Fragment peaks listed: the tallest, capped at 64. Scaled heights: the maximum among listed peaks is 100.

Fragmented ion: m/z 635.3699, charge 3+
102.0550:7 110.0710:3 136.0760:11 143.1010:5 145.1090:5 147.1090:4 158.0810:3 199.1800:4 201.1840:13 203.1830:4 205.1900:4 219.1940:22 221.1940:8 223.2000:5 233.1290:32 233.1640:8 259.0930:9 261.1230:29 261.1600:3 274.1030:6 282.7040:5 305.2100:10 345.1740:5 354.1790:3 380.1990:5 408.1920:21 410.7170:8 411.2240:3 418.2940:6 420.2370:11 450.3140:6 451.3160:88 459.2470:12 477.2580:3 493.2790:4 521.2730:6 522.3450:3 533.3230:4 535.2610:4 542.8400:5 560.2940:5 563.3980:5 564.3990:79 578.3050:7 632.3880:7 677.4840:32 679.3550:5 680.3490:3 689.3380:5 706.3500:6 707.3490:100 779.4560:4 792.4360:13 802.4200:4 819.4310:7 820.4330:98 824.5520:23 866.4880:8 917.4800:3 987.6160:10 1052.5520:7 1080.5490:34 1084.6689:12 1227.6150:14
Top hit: [iTRAQ8plex]-DGTEIPYFIIK[iTRAQ8plex] 99%
Formula: C76[13C]14H142N18[15N]2O24
Precursor error: -2.0 ppm
Bond coverage: 10 of 10
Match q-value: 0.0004
Protein match: Prolyl endopeptidase (PTTT1_LOCUS8870, A0A8J9S1I5)
Organism: Phaeodactylum tricornutum
Order taken from the database: none
Interpreted peaks:
- imm E, 102.0550
- imm Y, 136.0760
- internal-PY-CO, 233.1290
- internal-FI-CO, 233.1640
- internal-PY, 261.1230
- internal-FI, 261.1600
- y2 2+, 282.7040
- whole tag, 305.2100
- internal-PYF, 408.1920
- b1, 420.2370
- y1, 451.3160
- b2-H2O, 459.2470
- b2, 477.2580
- internal-IPYF, 521.2730
- y6 2+, 542.8400
- b3-H2O, 560.2940
- y2, 564.3990
- b3, 578.3050
- y3, 677.4840
- a4, 679.3550
- b4-H2O, 689.3380
- b4, 707.3490
- a5, 792.4360
- b5-H2O, 802.4200
- b5, 820.4330
- y4, 824.5520
- b6, 917.4800
- y5, 987.6160
- a7, 1052.5520
- b7, 1080.5490
- y6, 1084.6689
- b8, 1227.6150

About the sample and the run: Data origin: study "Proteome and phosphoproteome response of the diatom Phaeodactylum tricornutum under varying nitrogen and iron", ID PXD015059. Organism: Phaeodactylum tricornutum. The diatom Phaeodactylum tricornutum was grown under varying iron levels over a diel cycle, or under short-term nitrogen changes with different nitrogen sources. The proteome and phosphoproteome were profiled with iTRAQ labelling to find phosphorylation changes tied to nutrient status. The sample was digested using trypsin. The instrument was LTQ Orbitrap Velos.